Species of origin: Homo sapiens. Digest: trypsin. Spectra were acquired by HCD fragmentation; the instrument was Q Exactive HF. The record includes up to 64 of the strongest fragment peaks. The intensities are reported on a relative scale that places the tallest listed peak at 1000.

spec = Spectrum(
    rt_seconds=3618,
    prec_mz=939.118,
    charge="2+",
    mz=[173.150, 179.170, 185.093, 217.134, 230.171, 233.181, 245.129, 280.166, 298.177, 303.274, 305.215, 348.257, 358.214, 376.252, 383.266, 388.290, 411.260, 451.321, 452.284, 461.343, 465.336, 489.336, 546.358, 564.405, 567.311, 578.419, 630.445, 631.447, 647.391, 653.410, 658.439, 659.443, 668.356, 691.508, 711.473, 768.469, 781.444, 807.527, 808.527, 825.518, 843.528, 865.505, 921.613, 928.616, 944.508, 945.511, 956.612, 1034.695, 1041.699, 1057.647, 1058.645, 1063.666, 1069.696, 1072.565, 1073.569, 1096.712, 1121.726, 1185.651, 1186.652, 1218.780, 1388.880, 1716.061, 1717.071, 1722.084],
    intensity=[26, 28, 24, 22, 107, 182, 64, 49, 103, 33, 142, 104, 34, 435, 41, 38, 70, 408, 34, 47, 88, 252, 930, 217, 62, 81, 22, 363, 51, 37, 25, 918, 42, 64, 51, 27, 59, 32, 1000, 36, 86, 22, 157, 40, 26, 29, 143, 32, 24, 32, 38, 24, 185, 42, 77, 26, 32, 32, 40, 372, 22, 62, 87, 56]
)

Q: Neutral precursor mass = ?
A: 1876.221 Da, from (m/z − 1.00728) × 2.

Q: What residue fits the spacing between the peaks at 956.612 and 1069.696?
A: Observed difference: 113.084. Matching residue: leucine or isoleucine (L/I). Residue mass: 113.084.

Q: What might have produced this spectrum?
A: (tmtpro)-ALGIPSLLPFLK(tmtpro) 90%

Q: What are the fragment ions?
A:
185.093  int(PS)
217.134  int(PF-CO)
245.129  int(PF)
280.166  int(IPS-H2O)
298.177  int(IPS)
305.215  tag ion
348.257  a1
358.214  int(LPF)
376.252  b1
411.260  int(IPSL)
451.321  y1
461.343  a2
489.336  b2
546.358  b3
564.405  y2
631.447  a4
659.443  b4
711.473  y3
808.527  y4
825.518  b6-H2O
843.528  b6
921.613  y5
928.616  a7
956.612  b7
1034.695  y6
1041.699  a8
1069.696  b8
1121.726  y7
1218.780  y8
1388.880  y10

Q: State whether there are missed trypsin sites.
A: It has none.

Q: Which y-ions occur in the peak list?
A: y1, y2, y3, y4, y5, y6, y7, y8 and y10.

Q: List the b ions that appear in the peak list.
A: b1, b2, b3, b4, b6, b7 and b8.

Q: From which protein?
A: Splicing factor 3B subunit 1 (SF3B1, O75533), residues 638 to 649.